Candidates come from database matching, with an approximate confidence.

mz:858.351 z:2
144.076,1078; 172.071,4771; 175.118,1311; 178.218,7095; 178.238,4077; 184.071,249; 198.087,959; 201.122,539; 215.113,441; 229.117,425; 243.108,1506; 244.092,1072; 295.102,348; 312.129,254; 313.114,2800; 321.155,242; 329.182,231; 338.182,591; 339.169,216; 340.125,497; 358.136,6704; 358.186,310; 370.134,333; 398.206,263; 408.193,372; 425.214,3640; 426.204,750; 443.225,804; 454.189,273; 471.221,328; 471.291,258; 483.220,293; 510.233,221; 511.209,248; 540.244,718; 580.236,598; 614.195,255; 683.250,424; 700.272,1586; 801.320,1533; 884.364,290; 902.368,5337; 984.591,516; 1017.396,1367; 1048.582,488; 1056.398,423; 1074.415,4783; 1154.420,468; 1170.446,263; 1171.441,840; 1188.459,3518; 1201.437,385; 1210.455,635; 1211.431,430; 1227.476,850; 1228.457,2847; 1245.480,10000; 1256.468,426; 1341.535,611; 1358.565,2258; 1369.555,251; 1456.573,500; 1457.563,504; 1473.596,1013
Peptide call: [Carbamidomethyl]-GGADLGNGDTTC[Carbamidomethyl]DSYR (prob. 0.65)
Observed mass: 1714.687 Da
Identified fragments: 144.076 is a2, 172.071 is b2, 175.118 is y1, 201.122 is int(DL-CO), 215.113 is a3, 229.117 is int(DL), 243.108 is b3, 244.092 is int(GAD), 321.155 is y2-NH3, 338.182 is y2, 340.125 is b4-H2O, 358.136 is b4, 425.214 is y3, 443.225 is a5, 471.221 is b5, 510.233 is b6-H2O, 540.244 is y4, 683.250 is y5-NH3, 700.272 is y5, 801.320 is y6, 884.364 is y7-H2O, 902.368 is y7, 1017.396 is y8, 1056.398 is y9-H2O, 1074.415 is y9, 1170.446 is y10-H2O, 1171.441 is y10-NH3, 1188.459 is y10, 1227.476 is y11-H2O, 1228.457 is y11-NH3, 1245.480 is y11, 1341.535 is y12-NH3, 1358.565 is y12, 1456.573 is y13-NH3, 1473.596 is y13

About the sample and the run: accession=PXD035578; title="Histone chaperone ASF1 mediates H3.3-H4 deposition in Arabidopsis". Taxon: Arabidopsis thaliana. The sample: strain: Col-0; method: IP-MS, 140 min gradient, Orbitrap. Digested with trypsin. Precursor fragmentation: HCD.